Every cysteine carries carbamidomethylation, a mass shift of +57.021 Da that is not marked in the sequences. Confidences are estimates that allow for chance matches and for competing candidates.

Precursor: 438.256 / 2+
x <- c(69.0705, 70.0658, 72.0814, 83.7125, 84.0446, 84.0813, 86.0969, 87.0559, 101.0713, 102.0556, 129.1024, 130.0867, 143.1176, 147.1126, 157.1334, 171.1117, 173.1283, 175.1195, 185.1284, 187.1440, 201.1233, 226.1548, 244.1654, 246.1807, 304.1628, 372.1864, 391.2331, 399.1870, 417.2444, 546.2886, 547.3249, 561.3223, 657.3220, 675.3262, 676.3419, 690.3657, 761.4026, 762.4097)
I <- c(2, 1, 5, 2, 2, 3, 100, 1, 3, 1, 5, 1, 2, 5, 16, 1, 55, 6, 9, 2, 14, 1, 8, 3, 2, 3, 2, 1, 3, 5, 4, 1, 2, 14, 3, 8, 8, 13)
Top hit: LSQK[Formyl]FPK
Est. probability: 0.85
Competing matches: anything else, probability 0.15
Elemental formula: C41H66N10O11 | Monoisotopic mass: 874.4913 Da | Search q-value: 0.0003 | Protein match: Albumin (ALB, P02769) | Protein positions: 242-248 | Precursor neutral mass: 874.497 Da | Order not fixed by the main ion series: none
Ion assignments: 147.1126: y1+, 244.1654: y2+, 391.2331: y3+, 547.3249: y4+, 762.4097: y6+, 201.1233: b2+, 129.1024: y1-H2O+, 130.0867: y1-NH3+, 226.1548: y2-H2O+, 173.1283: a2+, 304.1628: K[Formyl]F internal, 372.1864: SQK[Formyl] internal, 70.0658: imm(P), 84.0446: imm(Q-NH3), 84.0813: imm(K-NH3), 86.0969: imm(L/I), 101.0713: imm(Q)

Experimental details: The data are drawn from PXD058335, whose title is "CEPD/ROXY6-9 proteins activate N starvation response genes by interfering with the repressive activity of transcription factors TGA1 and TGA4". Organism(s): Arabidopsis thaliana. Sample conditions: strain: Col-0; material: root; treatment: biotin 150 µM, 1 h; extract: streptavidin pull-down of biotinylated proteins. Peptides were generated by digestion with trypsin. Data acquired on Q Exactive HF. Processing: isotope clusters collapsed and converted to charge 1; other peaks left as measured.